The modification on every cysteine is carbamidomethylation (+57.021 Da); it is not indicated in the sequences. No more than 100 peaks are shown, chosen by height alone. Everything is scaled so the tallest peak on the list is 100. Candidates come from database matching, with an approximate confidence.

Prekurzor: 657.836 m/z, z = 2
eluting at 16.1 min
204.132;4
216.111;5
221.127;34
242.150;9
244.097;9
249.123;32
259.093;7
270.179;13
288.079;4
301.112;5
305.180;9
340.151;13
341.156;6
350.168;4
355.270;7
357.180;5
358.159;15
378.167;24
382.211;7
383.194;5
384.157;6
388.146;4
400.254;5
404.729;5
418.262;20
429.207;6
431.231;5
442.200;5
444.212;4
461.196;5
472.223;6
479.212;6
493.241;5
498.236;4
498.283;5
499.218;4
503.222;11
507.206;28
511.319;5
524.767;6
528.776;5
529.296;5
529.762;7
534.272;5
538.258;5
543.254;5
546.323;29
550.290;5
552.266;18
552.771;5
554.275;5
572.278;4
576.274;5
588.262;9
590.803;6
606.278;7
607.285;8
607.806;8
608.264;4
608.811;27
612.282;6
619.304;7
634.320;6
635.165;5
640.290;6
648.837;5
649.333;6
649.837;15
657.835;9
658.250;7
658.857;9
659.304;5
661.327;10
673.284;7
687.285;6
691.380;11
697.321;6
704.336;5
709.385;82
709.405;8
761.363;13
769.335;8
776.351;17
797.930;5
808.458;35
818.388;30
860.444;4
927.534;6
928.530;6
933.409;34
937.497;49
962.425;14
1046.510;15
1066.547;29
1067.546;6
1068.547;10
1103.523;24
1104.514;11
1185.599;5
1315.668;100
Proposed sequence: TFEEVYQITGK (good)
Chemical formula: C60H91N13O20; Matched intensity: 42%; From protein: Triacylglycerol lipase 3 (TGL3, P40308); Organism: Saccharomyces cerevisiae; Precursor neutral mass: 1313.657 Da; Order not fixed by the main ion series: T1-F2, G10-K11
Fragment annotation:
204.132 → y2
221.127 → a2
249.123 → b2
305.180 → y3
340.151 → internal-EEV-H2O
341.156 → internal-EEV-H2O+i
350.168 → a3
358.159 → internal-EEV
378.167 → b3
400.254 → y4-H2O
404.729 → y7²⁺
418.262 → y4
479.212 → a4
507.206 → b4
524.767 → y9-H2O²⁺
529.296 → y5-NH3
546.323 → y5
588.262 → b5-H2O
606.278 → b5
648.837 → precursor-H2O²⁺
649.333 → precursor-H2O²⁺+i
657.835 → precursor²⁺
691.380 → y6-H2O
709.385 → y6
769.335 → b6
808.458 → y7
937.497 → y8
1066.547 → y9
1067.546 → y9+i

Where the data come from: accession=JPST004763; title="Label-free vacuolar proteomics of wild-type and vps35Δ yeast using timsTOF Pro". Sample origin: Saccharomyces cerevisiae. Sample conditions: strain: BY4741; material: isolated vacuoles; genotype: vps35 deletion; time: stationary phase. Cleavage enzyme: trypsin. Instrument of acquisition: timsTOF Pro.